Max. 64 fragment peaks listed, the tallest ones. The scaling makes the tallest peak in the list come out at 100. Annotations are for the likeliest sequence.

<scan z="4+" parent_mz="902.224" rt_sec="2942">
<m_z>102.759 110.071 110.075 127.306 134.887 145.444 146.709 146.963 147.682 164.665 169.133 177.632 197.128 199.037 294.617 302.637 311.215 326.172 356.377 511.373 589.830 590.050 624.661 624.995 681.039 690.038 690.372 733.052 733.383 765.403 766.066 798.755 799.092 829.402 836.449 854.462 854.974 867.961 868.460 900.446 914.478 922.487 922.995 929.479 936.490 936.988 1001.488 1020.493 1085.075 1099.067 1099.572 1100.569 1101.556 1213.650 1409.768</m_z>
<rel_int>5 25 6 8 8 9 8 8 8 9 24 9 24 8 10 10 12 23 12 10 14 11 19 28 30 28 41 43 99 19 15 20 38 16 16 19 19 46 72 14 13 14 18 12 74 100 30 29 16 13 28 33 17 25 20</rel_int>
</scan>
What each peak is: 829.402 (y7), 900.446 (y8 +A), 1001.488 (y9 +T), 1100.569 (y10 +V), 1213.650 (y11 +L), 1409.768 (y13 +PV), 1020.493 (b8), 867.961 (b15^2), 936.490 (b16^2 +H), 624.661 (b16^3), 690.038 (b18^3 +PV), 1099.067 (b19^2 +E), 733.052 (b19^3), 765.403 (b20^3 +P), 326.172 (int. PVE), 110.071 (immonium H), 624.995 (b16^3 isotope), 690.372 (b18^3 isotope), 733.383 (b19^3 isotope), 868.460 (b15^2 isotope), 936.988 (b16^2 isotope), 1099.572 (b19^2 isotope)
Suggested sequence: YTLRSHFDGVRALAFHPVEPVLVTASEDHTLK
Match confidence: high, 90%
Elemental formula: C164H253N45O47
Theoretical neutral mass: 3604.8791 Da
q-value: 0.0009
Neutral mass: 3604.867 Da

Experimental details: The biological material was derived from Homo sapiens. Structural study of the dynactin complex combining cryo-EM with crosslinking mass spectrometry to build models of the shoulder and pointed end. Purified dynactin was crosslinked with BS3, digested, and crosslinked peptides were enriched by strong cation exchange and size exclusion chromatography fractionation before LC-MS/MS; crosslinks support subunit assignment. Sample conditions: run type: fraction series; material: purified dynactin complex from brain; treatment: BS3 crosslinking; dose: 1.5 mM BS3; time: 2 hours crosslinking at 4 °C; extract: strong cation exchange crosslink enrichment; fraction: SCX fractions 24-27. Digestion was done with trypsin. Measurements were performed with Orbitrap Fusion Lumos as the instrument.